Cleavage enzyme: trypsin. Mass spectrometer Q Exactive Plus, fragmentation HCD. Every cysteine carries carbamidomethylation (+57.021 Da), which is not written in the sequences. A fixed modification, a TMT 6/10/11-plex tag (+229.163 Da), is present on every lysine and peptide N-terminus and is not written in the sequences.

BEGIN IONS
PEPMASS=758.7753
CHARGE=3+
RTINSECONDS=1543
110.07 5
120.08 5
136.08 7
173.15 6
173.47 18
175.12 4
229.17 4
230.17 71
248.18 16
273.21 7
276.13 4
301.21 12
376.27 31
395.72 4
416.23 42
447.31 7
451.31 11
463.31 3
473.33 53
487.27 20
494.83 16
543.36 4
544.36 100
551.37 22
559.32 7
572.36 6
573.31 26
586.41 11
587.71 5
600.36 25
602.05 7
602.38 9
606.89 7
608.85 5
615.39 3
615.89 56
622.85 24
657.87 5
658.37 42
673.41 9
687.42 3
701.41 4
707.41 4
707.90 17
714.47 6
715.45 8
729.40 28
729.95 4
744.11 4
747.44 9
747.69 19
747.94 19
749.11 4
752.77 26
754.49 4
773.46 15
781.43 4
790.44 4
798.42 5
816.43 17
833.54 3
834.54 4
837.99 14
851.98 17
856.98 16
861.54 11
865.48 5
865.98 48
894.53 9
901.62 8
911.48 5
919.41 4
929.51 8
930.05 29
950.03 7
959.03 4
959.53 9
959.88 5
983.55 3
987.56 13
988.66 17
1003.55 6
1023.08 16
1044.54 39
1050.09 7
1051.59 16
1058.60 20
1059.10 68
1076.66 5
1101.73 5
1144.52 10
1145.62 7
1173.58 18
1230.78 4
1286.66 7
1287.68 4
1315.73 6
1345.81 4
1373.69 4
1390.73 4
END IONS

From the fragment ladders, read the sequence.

In neutral form, the 3+ precursor at m/z 758.7753 has a mass of 2273.304 Da.

y series from the C-terminal end, starting value H2O + H+ (19.018):
y1 376.27: +357.25 = K(+229.16)
y2 447.31: +71.04 = A
y3 544.36: +97.05 = P
y4 901.62: +357.26 = K(+229.16)
y5 988.66: +87.04 = S
y6 1101.73: +113.07 = L/I
y7 1230.78: +129.05 = E
y8 1345.81: +115.03 = D
Step from the final y ion to the whole peptide (MH+): 928.50 = an open gap

b fragments, read from the N-terminus, starting with one proton (1.007):
b1 301.21: +300.20 = A with the terminal +229.16
b2 416.23: +115.02 = D
b3 487.27: +71.04 = A
b4 600.36: +113.09 = L/I
b5 729.40: +129.04 = E
b6 816.43: +87.03 = S
b7 929.51: +113.08 = L/I
b8 1044.54: +115.03 = D
b9 1173.58: +129.04 = E
b10 1286.66: +113.08 = L/I
b11 1373.69: +87.03 = S

The match is ADAIESLDELSKPAK (calculated mass 2273.309 Da). These steps cannot tell L from I.

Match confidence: 99%
Fragment ions: [(230.17, "cleaved tag"), (273.21, "a1"), (301.21, "b1"), (376.27, "y1"), (416.23, "b2"), (447.31, "y2"), (451.31, "y4^2"), (487.27, "b3"), (494.83, "y5^2"), (544.36, "y3"), (551.37, "y6^2"), (572.36, "a4"), (600.36, "b4"), (606.89, "y7-H2O^2"), (615.89, "y7^2"), (673.41, "y8^2"), (687.42, "internal-ELSK"), (701.41, "a5"), (729.40, "b5"), (729.95, "y9^2"), (752.77, "prec-H2O^3"), (773.46, "y10^2"), (798.42, "b6-H2O"), (816.43, "b6"), (837.99, "y11^2"), (856.98, "b12-H2O^2"), (865.98, "b12^2"), (894.53, "y12^2"), (901.62, "y4"), (929.51, "b7"), (930.05, "y13^2"), (950.03, "b14^2"), (987.56, "y14^2"), (988.66, "y5"), (1044.54, "b8"), (1101.73, "y6"), (1173.58, "b9"), (1230.78, "y7"), (1286.66, "b10"), (1345.81, "y8"), (1373.69, "b11")]